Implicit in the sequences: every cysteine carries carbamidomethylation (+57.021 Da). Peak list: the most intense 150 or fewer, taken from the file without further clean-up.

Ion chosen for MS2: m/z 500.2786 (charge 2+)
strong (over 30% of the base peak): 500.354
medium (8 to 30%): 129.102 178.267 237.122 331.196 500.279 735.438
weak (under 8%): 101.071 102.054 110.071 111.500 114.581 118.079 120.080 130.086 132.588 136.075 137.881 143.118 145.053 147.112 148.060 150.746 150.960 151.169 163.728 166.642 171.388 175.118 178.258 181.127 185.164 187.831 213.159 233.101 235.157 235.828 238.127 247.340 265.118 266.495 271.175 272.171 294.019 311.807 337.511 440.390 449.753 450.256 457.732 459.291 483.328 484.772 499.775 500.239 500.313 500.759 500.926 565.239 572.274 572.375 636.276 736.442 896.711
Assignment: TYYLKPSK
Confidence in the match: high, 99%
Competing matches: none
Modified residues: none | Formula: C48H74N10O13 | Precursor mass error: -1.0 ppm | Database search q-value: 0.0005 | Precursor neutral mass: 998.543 Da | Stretches of unproven order: P6-S7
Peaks accounted for:
y(1) 147.11
y(3) 331.20
y(4) 459.29
y(5) 572.38
y(6) 735.44
y(7)(2+) 449.75
b(2) 265.12
y(1)-18 129.10
y(1)-17 130.09
a(2) 237.12
prec(2+) 500.28
imm Y 136.08
a(2) iso1 238.13
y(7)(2+) iso1 450.26
y(6) iso1 736.44

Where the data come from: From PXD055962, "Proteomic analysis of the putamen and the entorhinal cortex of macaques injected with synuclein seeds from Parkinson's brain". Sample details: organism: Papio (baboon). The proteins underwent trypsin digestion. These are HCD spectra acquired on Orbitrap Fusion Lumos.